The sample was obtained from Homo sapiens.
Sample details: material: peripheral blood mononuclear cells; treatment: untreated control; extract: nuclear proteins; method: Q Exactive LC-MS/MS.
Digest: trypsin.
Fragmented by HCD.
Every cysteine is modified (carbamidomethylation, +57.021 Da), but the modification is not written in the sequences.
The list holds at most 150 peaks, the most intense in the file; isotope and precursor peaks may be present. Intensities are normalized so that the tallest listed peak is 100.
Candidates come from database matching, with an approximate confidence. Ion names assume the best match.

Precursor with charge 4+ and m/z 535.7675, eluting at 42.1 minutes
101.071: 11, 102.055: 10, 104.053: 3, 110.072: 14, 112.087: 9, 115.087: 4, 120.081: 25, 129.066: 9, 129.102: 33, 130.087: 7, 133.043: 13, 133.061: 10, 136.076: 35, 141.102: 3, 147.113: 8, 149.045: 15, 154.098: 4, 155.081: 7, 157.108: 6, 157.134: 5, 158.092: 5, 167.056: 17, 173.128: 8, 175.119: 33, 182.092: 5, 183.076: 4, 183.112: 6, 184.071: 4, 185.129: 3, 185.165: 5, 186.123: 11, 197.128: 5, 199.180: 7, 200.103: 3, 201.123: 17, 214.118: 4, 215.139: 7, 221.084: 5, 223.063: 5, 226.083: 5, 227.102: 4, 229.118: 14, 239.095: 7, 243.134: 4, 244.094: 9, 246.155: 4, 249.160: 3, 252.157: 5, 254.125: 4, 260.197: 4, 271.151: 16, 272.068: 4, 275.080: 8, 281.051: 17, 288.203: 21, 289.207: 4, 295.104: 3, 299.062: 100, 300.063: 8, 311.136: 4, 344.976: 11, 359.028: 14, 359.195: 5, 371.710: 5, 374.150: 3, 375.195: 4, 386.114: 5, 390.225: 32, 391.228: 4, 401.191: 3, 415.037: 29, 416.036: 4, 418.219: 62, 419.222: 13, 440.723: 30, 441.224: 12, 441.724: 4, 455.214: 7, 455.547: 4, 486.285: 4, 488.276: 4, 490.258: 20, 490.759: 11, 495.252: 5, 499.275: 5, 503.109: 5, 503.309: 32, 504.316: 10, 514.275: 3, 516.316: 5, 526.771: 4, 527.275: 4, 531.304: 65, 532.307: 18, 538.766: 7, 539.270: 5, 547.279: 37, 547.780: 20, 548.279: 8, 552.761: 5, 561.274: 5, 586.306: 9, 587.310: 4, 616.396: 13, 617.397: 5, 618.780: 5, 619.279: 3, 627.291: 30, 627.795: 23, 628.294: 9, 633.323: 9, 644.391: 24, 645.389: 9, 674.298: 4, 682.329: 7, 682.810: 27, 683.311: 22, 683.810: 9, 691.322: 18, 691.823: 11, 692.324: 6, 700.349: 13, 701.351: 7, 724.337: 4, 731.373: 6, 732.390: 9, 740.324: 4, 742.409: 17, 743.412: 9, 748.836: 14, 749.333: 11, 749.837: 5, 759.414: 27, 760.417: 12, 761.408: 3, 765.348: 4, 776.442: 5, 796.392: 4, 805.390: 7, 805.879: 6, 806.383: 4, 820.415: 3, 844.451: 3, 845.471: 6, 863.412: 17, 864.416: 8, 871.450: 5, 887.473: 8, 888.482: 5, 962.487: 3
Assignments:
175.12  y1
359.20  y6 2+
440.72  y7 2+
490.26  y8 2+
547.28  y9 2+
627.29  y10 2+
691.32  y11 2+
748.84  y12 2+
271.15  b2
418.22  b3
531.30  b4
644.39  b5
759.41  b6
887.47  b7
157.11  y1-H2O
158.09  y1-NH3
499.28  y4-NH3
586.31  y5-NH3
700.35  y6-NH3
863.41  y7-NH3
962.49  y8-NH3
538.77  y9-NH3 2+
618.78  y10-NH3 2+
682.81  y11-NH3 2+
740.32  y12-NH3 2+
254.13  b2-NH3
401.19  b3-NH3
514.28  b4-NH3
390.23  a3
503.31  a4
616.40  a5
186.12  int NV-CO
201.12  int LD-CO
214.12  int NV
229.12  int LD
244.09  int DQ
275.08  int CN
374.15  int CNV
101.07  immonium Q
112.09  immonium R-NH3
120.08  immonium F
133.04  immonium C(cam)
136.08  immonium Y
391.23  a3 13C
419.22  b3 13C
441.22  y7 2+ 13C
441.72  y7 2+ 13C2
490.76  y8 2+ 13C
504.32  a4 13C
532.31  b4 13C
539.27  y9-NH3 2+ 13C
547.78  y9 2+ 13C
548.28  y9 2+ 13C2
587.31  y5-NH3 13C
617.40  a5 13C
619.28  y10-NH3 2+ 13C
627.80  y10 2+ 13C
628.29  y10 2+ 13C2
645.39  b5 13C
683.31  y11-NH3 2+ 13C
683.81  y11-NH3 2+ 13C2
691.82  y11 2+ 13C
692.32  y11 2+ 13C2
701.35  y6-NH3 13C
749.33  y12 2+ 13C
749.84  y12 2+ 13C2
760.42  b6 13C
864.42  y7-NH3 13C
888.48  b7 13C
Best candidate: RNFILDQCNVYNSGQRR
Match probability: 99%
PTMs: only the fixed ones
Formula: C89H142N32O28S
Monoisotopic mass: 2139.0392 Da
Precursor mass error: +0.8 ppm
Share of listed intensity explained: 60%
Backbone bonds with an ion: 11 of 16
From protein: Heterogeneous nuclear ribonucleoprotein U-like protein 2 (HNRNPUL2, Q1KMD3)
Residues: 531-547
Organism: Homo sapiens
Precursor neutral mass: 2139.041 Da
Residues the ladder does not order: R1-N2, N12-R16